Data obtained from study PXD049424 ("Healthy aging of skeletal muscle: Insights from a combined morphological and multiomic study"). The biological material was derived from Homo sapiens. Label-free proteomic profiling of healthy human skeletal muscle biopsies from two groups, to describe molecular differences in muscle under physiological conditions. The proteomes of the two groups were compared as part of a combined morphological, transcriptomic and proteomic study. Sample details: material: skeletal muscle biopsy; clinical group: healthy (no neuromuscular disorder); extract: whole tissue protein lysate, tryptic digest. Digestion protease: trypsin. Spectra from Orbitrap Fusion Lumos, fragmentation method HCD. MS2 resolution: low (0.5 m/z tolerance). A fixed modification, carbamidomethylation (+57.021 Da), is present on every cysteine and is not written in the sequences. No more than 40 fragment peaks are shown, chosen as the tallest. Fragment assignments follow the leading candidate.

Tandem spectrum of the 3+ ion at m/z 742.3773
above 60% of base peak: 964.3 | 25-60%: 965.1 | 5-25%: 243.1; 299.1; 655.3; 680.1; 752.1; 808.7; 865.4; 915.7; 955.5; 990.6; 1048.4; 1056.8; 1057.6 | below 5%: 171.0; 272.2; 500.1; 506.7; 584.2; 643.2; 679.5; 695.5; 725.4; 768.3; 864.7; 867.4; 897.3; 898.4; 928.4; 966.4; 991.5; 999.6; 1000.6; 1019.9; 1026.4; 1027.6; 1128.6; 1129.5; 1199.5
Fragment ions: 171.0 = b2; 299.1 = b3; 752.1 = y13^2; 808.7 = y14^2; 915.7 = y16^2; 964.3 = y17^2; 990.6 = y9; 991.5 = y9 iso1; 999.6 = b9; 1056.8 = y19^2
Possible peptides:
1. IGQPTLLLYVDAGPETMTQR and a sodium ion in place of a proton (+21.982 Da), position not fixed by the fragments (0.90)
Protein match: Adenylate kinase isoenzyme 1 (AK1, P00568)
Organism: Homo sapiens